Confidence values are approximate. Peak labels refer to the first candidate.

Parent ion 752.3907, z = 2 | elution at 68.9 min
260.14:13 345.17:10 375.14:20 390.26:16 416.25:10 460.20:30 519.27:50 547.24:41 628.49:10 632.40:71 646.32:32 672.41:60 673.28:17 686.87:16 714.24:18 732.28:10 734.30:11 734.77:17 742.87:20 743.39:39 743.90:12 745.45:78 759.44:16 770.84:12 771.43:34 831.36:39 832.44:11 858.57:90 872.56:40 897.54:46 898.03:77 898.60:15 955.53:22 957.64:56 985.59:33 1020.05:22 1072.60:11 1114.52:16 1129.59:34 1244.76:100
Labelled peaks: 260.14: b2, 375.14: b3, 390.26: y3, 519.27: y4, 547.24: b5, 632.40: y5, 646.32: b6, 686.87: y12^2+, 743.39: precursor-H2O^2+, 745.45: y6, 759.44: b7, 858.57: y7, 872.56: b8, 957.64: y8, 985.59: b9, 1072.60: y9, 1114.52: b10, 1129.59: y10, 1244.76: y11
Call: MKDGDVLLLENTR
ID confidence: 99%
Precursor error: -6.3 ppm
Intensity explained: 61%
Protein match: Phosphoglycerate kinase (AB1Y20_022475, A0AB34JJ34)
Location: 193-205
Taxon: Prymnesium parvum
Measured neutral mass: 1502.767 Da
Order not fixed by the main ion series: N11-R13

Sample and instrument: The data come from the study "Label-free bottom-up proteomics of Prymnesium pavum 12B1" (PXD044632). The material is from Prymnesium parvum. Experimental condition: strain: 12B1; material: lyophilized cell pellet; extract: tryptic peptides (urea/SDS lysate). The digest was prepared with trypsin. Spectra were acquired by CID fragmentation; the instrument was Orbitrap Fusion. Fragment masses are of low resolution, good to about 0.5 m/z.